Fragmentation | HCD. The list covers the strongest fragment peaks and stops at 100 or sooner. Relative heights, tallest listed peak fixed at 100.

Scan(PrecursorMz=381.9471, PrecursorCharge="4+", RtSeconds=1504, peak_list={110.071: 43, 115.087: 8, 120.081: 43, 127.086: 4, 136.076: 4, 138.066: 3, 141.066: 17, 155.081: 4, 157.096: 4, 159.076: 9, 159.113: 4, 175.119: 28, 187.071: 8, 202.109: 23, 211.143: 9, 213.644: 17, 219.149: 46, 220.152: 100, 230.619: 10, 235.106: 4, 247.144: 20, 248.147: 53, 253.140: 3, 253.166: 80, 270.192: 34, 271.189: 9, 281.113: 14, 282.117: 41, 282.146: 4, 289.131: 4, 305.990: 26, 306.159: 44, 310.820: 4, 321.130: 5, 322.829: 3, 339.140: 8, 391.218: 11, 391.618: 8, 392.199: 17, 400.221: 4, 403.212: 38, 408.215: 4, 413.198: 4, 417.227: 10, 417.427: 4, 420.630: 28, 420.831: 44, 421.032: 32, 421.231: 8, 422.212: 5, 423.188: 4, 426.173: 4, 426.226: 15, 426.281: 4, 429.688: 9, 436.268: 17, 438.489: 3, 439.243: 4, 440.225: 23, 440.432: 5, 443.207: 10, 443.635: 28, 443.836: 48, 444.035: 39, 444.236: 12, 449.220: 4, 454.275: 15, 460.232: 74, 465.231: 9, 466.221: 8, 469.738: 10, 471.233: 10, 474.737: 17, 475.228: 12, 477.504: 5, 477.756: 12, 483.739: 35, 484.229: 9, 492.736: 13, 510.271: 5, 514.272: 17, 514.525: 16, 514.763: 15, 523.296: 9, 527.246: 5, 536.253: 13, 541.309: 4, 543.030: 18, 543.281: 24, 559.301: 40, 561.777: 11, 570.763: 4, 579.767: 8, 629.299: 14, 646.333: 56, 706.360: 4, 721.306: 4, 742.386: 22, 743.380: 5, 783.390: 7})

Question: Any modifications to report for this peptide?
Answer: Modifications to report: none.

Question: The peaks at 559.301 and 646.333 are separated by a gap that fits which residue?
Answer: Delta = 87.032; match: serine (S) (residue mass 87.032).

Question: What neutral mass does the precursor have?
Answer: Applying (m/z − 1.00728) × 4 yields 1523.759 Da.

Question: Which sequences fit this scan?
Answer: LRPSSSNHSVGPMR
Estimated confidence: 0.99

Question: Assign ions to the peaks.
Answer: H immonium 110.071; b2-NH3++ 127.086; int GP 155.081; int VG 157.096; y1 175.119; y3++ 202.109; y4++ 230.619; b2-NH3 253.166; b2 270.192; y2-NH3 289.131; y2 306.159; int SNH-H2O 321.130; b9+++ 322.829; int SNH 339.140; y7++ 392.199; y3 403.212; int SSNH 426.173; a4 426.281; b4-H2O 436.268; b8++ 440.225; y4-NH3 443.207; y8++ 449.220; b4 454.275; y4 460.232; y13+++ 471.233; b9-H2O++ 474.737; b9-NH3++ 475.228; b9++ 483.739; y9-NH3++ 484.229; y9++ 492.736; b5-H2O 523.296; y10-H2O++ 527.246; y10++ 536.253; b5 541.309; y5 559.301; y11-H2O++ 570.763; y11++ 579.767; y6-NH3 629.299; y6 646.333; b7 742.386; y7 783.390

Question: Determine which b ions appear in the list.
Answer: b2, b4, b5, b7, b8 and b9.

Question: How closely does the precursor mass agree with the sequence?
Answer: The theoretical value, m/z 381.9479, yields a relative error of -2.2 ppm.

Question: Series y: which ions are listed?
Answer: y1, y2, y3, y4, y5, y6, y7, y8, y9, y10, y11 and y13.

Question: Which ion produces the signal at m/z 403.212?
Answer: m/z 403.212 is due to y3, that is, the last 3 residues (PMR), charge 1+.